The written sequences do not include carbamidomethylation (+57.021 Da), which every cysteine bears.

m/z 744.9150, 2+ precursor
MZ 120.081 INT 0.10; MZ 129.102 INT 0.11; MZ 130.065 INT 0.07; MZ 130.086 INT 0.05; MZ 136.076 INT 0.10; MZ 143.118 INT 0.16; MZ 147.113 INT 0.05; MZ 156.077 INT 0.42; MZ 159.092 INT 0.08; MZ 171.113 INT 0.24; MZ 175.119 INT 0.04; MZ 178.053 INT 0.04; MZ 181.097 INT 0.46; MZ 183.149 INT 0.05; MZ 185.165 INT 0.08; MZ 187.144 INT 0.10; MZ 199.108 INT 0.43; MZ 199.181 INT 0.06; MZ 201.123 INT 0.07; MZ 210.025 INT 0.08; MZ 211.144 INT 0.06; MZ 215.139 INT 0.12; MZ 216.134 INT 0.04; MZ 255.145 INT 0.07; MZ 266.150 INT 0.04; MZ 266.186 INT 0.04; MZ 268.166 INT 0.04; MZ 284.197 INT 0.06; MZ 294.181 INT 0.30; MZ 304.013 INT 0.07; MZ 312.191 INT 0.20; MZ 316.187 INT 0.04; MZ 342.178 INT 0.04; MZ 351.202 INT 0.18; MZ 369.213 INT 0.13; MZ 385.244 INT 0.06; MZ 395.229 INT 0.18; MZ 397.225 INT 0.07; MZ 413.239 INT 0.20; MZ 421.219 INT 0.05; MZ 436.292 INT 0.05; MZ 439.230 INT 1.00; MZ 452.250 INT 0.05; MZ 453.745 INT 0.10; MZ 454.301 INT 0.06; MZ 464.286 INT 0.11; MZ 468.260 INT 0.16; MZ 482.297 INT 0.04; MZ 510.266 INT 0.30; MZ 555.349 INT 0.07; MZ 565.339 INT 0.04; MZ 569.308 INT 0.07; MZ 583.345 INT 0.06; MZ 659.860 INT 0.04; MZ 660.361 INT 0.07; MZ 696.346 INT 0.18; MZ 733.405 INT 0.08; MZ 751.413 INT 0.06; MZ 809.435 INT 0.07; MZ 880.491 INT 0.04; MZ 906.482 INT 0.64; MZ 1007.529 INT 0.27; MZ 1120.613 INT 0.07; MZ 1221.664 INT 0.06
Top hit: GLPTITPLWAPSVH [99%]
Modified residues: none
Molecular formula: C71H109N17O18
Monoisotopic mass: 1487.8136 Da
Error: +1.2 ppm
Share of listed intensity explained: 79%
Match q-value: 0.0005
Observed mass: 1487.815 Da
Interpreted peaks:
439.230	y4
906.482	y8
181.097	PT-H2O internal
199.108	PT internal
156.077	y1
294.181	LPT-H2O internal
510.266	y5
1007.529	y9
171.113	b2
312.191	LPT internal
413.239	PTIT internal
351.202	b4-H2O
696.346	y6
468.260	PLWA internal
143.118	a2
369.213	b4
215.139	TI internal
464.286	b5-H2O
187.144	TI-CO internal
453.745	y8²⁺
159.092	immonium W
255.145	y2
809.435	y7
397.225	PLW internal
555.349	a6
1120.613	y10
211.144	LP internal
454.301	a5
1221.664	y11
583.345	b6
183.149	LP-CO internal
421.219	y4-H2O
342.178	y3
565.339	b6-H2O
659.860	y12²⁺
268.166	b3
482.297	b5
316.187	TIT internal

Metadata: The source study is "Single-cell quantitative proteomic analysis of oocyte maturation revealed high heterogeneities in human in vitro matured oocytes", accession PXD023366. The sample under study is from Homo sapiens. The sample: material: oocyte (single cell); time: germinal vesicle stage; treatment: none (immature). Protein cleavage by trypsin. Spectra were recorded on Q Exactive HF using HCD fragmentation.